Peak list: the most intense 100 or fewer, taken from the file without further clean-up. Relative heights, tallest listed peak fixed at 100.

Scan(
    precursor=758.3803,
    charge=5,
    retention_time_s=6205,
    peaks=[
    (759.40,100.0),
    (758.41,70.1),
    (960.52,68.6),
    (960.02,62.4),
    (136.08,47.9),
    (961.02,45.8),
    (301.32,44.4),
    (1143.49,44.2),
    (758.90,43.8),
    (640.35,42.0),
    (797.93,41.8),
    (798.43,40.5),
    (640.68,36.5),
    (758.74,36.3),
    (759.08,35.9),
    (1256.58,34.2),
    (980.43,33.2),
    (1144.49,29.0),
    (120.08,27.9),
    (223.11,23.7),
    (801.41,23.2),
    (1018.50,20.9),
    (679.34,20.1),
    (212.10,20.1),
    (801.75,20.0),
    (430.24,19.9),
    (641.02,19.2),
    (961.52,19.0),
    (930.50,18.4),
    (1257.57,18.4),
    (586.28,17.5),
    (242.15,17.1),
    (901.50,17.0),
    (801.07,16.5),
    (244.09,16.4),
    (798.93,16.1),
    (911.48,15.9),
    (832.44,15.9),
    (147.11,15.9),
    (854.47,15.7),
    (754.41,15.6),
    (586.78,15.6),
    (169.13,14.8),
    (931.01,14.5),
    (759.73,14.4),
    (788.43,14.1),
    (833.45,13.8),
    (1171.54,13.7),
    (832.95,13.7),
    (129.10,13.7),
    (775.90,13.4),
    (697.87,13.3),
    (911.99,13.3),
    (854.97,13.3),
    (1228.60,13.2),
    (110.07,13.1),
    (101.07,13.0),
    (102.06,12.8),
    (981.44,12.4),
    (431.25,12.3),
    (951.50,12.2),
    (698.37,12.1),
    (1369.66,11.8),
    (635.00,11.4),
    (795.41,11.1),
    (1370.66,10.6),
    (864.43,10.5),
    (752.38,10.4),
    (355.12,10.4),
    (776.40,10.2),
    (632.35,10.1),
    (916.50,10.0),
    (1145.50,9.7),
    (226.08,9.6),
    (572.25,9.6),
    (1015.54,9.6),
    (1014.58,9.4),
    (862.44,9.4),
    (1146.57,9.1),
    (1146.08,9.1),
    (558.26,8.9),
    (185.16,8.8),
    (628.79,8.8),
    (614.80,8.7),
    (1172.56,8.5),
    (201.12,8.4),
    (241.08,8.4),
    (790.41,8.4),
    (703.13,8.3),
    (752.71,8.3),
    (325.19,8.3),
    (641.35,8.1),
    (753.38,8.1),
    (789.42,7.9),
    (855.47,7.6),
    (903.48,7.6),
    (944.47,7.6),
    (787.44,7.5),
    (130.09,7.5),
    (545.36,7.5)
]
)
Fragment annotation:
* 147.11 = y1 +K
* 788.43 = y6
* 901.50 = y7 +L
* 1014.58 = y8 +L
* 640.35 = y10^2 +QH
* 697.87 = y11^2 +D
* 754.41 = y12^2 +L
* 797.93 = y13^2 +S
* 854.47 = y14^2 +L
* 911.48 = y15^2 +N
* 960.02 = y16^2 +P
* 1146.08 = y19^2 +ENE
* 980.43 = b8
* 1143.49 = b9 +Y
* 572.25 = b9^2
* 1256.58 = b10 +L
* 628.79 = b10^2
* 1369.66 = b11 +L
* 129.10 = y1-H2O
* 130.09 = y1-NH3
* 789.42 = y13-NH3^2
* 951.50 = y16-NH3^2
* 1015.54 = y17-H2O^2
* 223.11 = a2
* 201.12 = internal-LS
* 212.10 = internal-PN
* 226.08 = internal-EN-H2O
* 242.15 = internal-LQ
* 244.09 = internal-EN
* 325.19 = internal-PNL
* 101.07 = Q immonium
* 102.06 = E immonium
* 110.07 = H immonium
* 136.08 = Y immonium
* 698.37 = y11^2 13C
* 798.43 = y13^2 13C
* 798.93 = y13^2 13C2
* 854.97 = y14^2 13C
* 855.47 = y14^2 13C2
* 911.99 = y15^2 13C
* 960.52 = y16^2 13C
* 961.02 = y16^2 13C2
* 961.52 = y16^2 13C3
* 981.44 = b8 13C
* 1144.49 = b9 13C
* 1145.50 = b9 13C2
* 1370.66 = b11 13C
Best candidate: SYIDRDTEYLLQENEPNLSLDQHLLEDLQRK - 98%
Modifications: none
Error: -1.3 ppm
Backbone bonds with an ion: 16 of 30
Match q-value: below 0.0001
Source protein: ATP-dependent DNA/RNA helicase DHX36 (Dhx36, B2RQS6)
Location: 153-183
Precursor neutral mass: 3786.865 Da
Order not shown by the fragments: S1-E8, E13-E15, Q22-H23, E26-R30

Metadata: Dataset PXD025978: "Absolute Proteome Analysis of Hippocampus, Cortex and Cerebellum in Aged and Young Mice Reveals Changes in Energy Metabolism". This one is from Mus musculus. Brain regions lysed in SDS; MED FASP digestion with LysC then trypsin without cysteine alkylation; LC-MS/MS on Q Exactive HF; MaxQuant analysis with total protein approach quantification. Experimental condition: strain: C57BL/10J; extract: SDS lysate, MED FASP LysC and trypsin digest. Protease: trypsin. The instrument was Q Exactive HF, and the fragmentation method was HCD.